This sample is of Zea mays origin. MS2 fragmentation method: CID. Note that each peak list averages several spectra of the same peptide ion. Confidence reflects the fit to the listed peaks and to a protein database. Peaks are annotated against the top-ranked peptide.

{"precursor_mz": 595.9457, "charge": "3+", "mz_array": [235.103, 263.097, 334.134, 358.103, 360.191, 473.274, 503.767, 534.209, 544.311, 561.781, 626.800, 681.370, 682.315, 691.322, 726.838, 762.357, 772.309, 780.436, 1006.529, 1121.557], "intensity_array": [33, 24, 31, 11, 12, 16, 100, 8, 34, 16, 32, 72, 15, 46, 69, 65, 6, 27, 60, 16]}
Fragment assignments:
y3: 360.19
y4: 473.27
y5: 544.31
y6: 681.37
y7: 780.44
y9: 1006.53
y9^2: 503.77
y10: 1121.56
y11^2: 626.80
y12^2: 691.32
y13^2: 726.84
y14^2: 762.36
b2: 263.10
b3: 334.13
b5: 534.21
y12-H2O^2: 682.32
a2: 235.10
Ranked matches: {"DFAAEMDPEVHALNAR": 0.99}
Calculated mass: 1784.8152 Da; Share of listed intensity explained: 95%; Bonds covered: 11 of 15; Residues whose order the peaks leave open: D1-F2, P8-E9, N14-R16